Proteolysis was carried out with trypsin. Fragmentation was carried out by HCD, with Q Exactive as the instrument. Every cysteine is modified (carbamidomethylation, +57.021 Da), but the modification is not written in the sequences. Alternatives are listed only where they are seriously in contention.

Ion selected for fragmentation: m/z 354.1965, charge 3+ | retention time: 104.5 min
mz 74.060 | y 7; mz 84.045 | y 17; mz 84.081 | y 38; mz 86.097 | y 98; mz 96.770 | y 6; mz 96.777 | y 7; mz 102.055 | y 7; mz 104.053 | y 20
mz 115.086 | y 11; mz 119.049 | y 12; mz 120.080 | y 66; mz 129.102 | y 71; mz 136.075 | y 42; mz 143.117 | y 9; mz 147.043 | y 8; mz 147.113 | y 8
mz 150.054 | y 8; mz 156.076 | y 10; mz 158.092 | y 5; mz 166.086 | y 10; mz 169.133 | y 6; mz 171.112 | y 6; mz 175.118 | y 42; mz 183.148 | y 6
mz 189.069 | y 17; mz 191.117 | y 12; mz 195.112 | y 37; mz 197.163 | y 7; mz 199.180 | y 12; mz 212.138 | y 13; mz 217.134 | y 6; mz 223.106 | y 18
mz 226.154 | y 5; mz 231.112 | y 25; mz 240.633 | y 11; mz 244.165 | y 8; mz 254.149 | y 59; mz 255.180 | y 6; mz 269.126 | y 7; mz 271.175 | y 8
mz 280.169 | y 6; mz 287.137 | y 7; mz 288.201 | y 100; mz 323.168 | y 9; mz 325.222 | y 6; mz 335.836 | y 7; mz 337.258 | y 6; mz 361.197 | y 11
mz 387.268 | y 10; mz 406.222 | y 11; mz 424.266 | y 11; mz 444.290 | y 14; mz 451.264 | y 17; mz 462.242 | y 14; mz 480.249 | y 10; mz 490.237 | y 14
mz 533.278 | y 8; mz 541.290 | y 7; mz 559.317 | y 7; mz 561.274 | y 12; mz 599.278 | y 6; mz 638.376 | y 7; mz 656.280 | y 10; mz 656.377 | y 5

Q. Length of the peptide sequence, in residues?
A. Residue count: 9.

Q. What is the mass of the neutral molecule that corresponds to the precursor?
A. With 1.00728 as the proton mass, (m/z − 1.00728) × 3 = 1059.568 Da.

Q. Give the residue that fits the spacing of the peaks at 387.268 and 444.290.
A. The spacing comes out at 57.022. That corresponds to glycine (G), residue mass 57.021.

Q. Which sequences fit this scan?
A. EFKPDGVLR
Est. probability: 99%

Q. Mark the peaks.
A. immonium E-H2O 84.045, immonium K-NH3 84.081, immonium L/I 86.097, a1 102.055, immonium F 120.080, y1-NH3 158.092, y1 175.118, y2-NH3 271.175, y2 288.201, y3 387.268, y4 444.290, y5 559.317, b5-H2O 599.278

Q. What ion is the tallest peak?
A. Peak at m/z 288.201, assigned y2: the last 2 residues (LR), charge 1+.

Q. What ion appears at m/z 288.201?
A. The signal at m/z 288.201 corresponds to y2, namely the last 2 residues (LR), charge 1+.

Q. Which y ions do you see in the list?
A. y1, y2, y3, y4 and y5.

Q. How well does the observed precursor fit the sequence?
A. m/z calculated: 354.1977. Resulting error: -3.4 ppm.